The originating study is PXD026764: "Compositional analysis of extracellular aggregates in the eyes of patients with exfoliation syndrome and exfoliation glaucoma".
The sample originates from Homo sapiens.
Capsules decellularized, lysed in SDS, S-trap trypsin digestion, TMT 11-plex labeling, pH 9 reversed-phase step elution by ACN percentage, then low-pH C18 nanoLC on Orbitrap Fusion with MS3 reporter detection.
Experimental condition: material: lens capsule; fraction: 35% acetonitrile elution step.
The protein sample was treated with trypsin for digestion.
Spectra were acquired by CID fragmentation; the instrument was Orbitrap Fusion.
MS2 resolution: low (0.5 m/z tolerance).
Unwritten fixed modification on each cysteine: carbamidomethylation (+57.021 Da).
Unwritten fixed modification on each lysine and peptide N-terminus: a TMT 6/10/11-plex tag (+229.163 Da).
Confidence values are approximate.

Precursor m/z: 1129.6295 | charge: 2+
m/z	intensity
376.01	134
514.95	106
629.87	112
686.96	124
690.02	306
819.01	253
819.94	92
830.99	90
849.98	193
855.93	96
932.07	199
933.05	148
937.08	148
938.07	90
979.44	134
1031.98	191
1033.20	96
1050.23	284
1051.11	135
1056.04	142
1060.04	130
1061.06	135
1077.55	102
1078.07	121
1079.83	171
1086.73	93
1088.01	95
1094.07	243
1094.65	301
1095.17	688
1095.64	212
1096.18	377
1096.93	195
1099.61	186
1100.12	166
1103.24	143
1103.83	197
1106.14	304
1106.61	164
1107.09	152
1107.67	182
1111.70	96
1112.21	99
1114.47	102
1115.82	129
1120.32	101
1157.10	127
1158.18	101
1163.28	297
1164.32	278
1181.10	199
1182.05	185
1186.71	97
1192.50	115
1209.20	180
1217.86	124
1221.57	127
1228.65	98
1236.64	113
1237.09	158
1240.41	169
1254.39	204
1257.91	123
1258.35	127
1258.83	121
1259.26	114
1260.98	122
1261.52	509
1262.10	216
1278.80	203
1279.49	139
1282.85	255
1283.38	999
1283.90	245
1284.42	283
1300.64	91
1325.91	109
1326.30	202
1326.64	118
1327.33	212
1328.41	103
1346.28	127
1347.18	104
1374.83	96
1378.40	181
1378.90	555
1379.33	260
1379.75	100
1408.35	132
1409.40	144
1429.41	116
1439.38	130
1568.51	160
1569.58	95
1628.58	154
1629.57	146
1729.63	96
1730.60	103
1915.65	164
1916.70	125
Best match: LWTGYSLLYLEGQEK
Est. probability: 90%
Alternatives: -
Calculated mass: 2257.2400 Da | Mass error: +2.0 ppm | Intensity explained: 27% | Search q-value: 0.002
Peak assignments: y1 (376.01) | b4 (686.96) | y4 (690.02) | y5 (819.01) | y5 isotope (819.94) | b5 (849.98) | y6 (932.07) | y6 isotope (933.05) | b6 (937.08) | b6 isotope (938.07) | b7 (1050.23) | b7 isotope (1051.11) | y7 (1095.17) | precursor-H2O^2+ (1120.32) | b8 (1163.28) | b9 (1326.30) | y10 (1408.35) | y10 isotope (1409.40) | b10 (1439.38) | b11 (1568.51) | b11 isotope (1569.58) | y12 (1628.58) | y12 isotope (1629.57) | y13 (1729.63) | y13 isotope (1730.60) | y14 (1915.65) | y14 isotope (1916.70)